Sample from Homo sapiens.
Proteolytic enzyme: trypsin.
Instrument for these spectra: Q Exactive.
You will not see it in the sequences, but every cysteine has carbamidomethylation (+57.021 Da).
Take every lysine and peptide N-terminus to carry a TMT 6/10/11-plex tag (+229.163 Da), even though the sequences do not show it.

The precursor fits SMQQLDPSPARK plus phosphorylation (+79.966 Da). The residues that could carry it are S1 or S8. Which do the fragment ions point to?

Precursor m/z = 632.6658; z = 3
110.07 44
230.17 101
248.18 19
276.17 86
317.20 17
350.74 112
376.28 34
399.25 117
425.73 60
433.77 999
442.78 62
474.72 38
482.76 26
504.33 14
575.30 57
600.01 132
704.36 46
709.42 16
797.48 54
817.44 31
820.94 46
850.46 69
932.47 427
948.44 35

The modification is placed on S8, which gives SMQQLDPS(ph)PARK. The fragment evidence, b4 at 704.36, b5 at 817.44 and b6 at 932.47, agrees with S8 but not with S1.

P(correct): 99%
Peak assignments: 376.28 is y1 +K | 350.74 is y4++ +PAR | 482.76 is y6++ +PS(ph) | 317.20 is b1 +S | 704.36 is b4 +MQQ | 817.44 is b5 +L | 932.47 is b6 +D | 433.77 is y6-H3PO4++ | 600.01 is precursor-H3PO4+++ | 230.17 is intact tag